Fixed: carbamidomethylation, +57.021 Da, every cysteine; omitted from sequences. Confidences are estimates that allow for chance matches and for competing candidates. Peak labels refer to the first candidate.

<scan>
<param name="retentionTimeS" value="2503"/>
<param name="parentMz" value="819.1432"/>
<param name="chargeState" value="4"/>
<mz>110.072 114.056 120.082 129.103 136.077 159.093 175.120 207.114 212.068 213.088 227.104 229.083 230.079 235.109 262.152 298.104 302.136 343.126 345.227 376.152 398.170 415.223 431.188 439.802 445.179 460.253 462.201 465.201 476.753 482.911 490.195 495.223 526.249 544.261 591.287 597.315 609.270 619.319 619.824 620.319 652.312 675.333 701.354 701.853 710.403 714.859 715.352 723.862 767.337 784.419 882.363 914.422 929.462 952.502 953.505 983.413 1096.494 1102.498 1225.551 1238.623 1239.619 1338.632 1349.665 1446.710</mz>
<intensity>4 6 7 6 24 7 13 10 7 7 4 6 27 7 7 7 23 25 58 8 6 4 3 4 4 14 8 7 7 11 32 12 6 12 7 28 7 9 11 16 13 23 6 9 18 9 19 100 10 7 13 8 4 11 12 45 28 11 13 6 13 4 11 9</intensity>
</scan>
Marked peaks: 175.120 y1+ +R, 345.227 y3+ +GL, 460.253 y4+ +D, 597.315 y5+ +H, 710.403 y6+ +L, 952.502 y8+ +NQ, 476.753 y8++, 591.287 y10++ +ND, 1349.665 y12+ +PA, 675.333 y12++, 1446.710 y13+ +P, 723.862 y13++, 482.911 y13+++, 114.056 b1+ +(+42.01)-A, 229.083 b2+ +D, 343.126 b3+ +N, 490.195 b4+ +F, 914.422 b15++, 714.859 y13-H2O++, 715.352 y13-NH3++, 462.201 a4+, 230.079 internal DN, 398.170 internal PAND, 495.223 internal PPAND, 609.270 internal PPANDN, 110.072 immonium H, 120.082 immonium F, 159.093 immonium W, 953.505 y8+ 13C
Plausible peptides:
- (+42.01)-ADNFVSTHLDKQEWNPPANDNQLHDGLR, probability 0.90
Modified residues: acetylation on the N-terminus
Formula: C141H209N43O48
Theoretical neutral mass: 3272.5235 Da
Bonds covered: 13 of 27
From protein: Biorientation of chromosomes in cell division protein 1-like 2 (BOD1L2, Q8IYS8)
Protein positions: 76-103
Taxon: Homo sapiens
Precursor neutral mass: 3272.544 Da

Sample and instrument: The sample derives from Homo sapiens. Peptides were produced with trypsin as the protease. Precursor fragmentation: HCD.